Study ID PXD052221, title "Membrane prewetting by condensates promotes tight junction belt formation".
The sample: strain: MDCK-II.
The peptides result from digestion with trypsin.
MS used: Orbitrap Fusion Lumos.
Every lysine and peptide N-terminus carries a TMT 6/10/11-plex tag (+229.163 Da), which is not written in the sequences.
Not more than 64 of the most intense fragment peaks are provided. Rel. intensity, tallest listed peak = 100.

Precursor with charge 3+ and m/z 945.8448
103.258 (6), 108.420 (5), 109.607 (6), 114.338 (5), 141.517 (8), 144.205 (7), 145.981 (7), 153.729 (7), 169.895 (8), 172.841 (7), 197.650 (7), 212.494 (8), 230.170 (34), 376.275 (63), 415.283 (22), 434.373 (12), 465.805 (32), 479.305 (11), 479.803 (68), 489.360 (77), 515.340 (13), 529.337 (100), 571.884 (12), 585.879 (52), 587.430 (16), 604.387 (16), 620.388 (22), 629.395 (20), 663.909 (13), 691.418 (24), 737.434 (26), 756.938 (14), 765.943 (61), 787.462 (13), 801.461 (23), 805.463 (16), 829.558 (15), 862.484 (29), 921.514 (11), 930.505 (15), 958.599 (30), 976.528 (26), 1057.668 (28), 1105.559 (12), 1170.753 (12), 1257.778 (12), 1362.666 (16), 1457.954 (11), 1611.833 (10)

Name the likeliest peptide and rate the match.
KLEEVLSSEGAEENGNSDIK
Conf.: firm, 99%
Not ruled out: none close

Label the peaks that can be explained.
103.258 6 unassigned
108.420 5 unassigned
109.607 6 unassigned
114.338 5 unassigned
141.517 8 unassigned
144.205 7 unassigned
145.981 7 unassigned
153.729 7 unassigned
169.895 8 unassigned
172.841 7 unassigned
197.650 7 unassigned
212.494 8 unassigned
230.170 34 tag ion
376.275 63 y1
415.283 22 b3 2+
434.373 12 unassigned
465.805 32 unassigned
479.305 11 unassigned
479.803 68 b4 2+
489.360 77 y2
515.340 13 unassigned
529.337 100 b5 2+
571.884 12 unassigned
585.879 52 b6 2+
587.430 16 b1
604.387 16 y3
620.388 22 b7-H2O 2+
629.395 20 b7 2+
663.909 13 b8-H2O 2+
691.418 24 y4
737.434 26 b9 2+
756.938 14 b10-H2O 2+
765.943 61 b10 2+
787.462 13 unassigned
801.461 23 b11 2+
805.463 16 y5
829.558 15 b3
862.484 29 y6
921.514 11 unassigned
930.505 15 b13 2+
958.599 30 b4
976.528 26 y7
1057.668 28 b5
1105.559 12 unassigned
1170.753 12 b6
1257.778 12 b7
1362.666 16 y11
1457.954 11 unassigned
1611.833 10 unassigned

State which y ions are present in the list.
y1, y2, y3, y4, y5, y6, y7 and y11.